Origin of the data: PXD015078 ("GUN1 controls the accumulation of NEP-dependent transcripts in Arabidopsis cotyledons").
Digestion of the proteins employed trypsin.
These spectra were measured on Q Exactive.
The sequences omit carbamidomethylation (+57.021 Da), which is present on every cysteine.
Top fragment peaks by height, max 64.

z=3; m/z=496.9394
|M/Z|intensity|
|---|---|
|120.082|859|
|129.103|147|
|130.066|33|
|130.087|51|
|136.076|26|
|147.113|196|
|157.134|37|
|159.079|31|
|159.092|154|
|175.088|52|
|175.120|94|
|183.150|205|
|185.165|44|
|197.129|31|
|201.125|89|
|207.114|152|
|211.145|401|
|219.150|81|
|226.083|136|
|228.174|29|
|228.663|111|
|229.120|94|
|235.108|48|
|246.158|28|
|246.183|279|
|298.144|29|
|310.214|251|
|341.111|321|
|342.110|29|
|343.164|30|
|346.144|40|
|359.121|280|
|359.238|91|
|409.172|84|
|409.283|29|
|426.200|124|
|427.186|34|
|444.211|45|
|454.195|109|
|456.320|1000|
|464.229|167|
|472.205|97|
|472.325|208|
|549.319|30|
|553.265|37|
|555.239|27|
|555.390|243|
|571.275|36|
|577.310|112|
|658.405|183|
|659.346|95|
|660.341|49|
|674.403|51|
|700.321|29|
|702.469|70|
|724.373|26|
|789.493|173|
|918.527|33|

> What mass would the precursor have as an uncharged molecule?
A neutral mass of 1487.796 Da follows from (m/z − 1.00728) × 3.

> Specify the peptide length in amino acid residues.
Peptide length = 13 residues.

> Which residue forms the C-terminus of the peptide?
K = lysine.

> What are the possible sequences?
ENDLVESFVPLVK [near certain]

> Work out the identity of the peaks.
120.082 → F immonium
129.103 → y1-H2O
130.087 → y1-NH3
147.113 → y1
183.150 → internal PL-CO
197.129 → internal VP
201.125 → internal DL-CO
207.114 → internal SF-CO
211.145 → internal PL
226.083 → b2-H2O
228.174 → y2-H2O
228.663 → y4++
229.120 → internal DL
235.108 → internal SF
246.183 → y2
310.214 → internal VPL
341.111 → b3-H2O
343.164 → internal NDL
359.121 → b3
409.283 → internal VPLV
444.211 → a4
454.195 → b4-H2O
456.320 → y4
472.205 → b4
553.265 → b5-H2O
555.390 → y5
571.275 → b5
700.321 → b6
789.493 → y7
918.527 → y8

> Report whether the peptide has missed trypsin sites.
No missed cleavages.

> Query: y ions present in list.
y1, y2, y4, y5, y7 and y8.

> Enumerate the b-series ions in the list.
b3, b4, b5 and b6.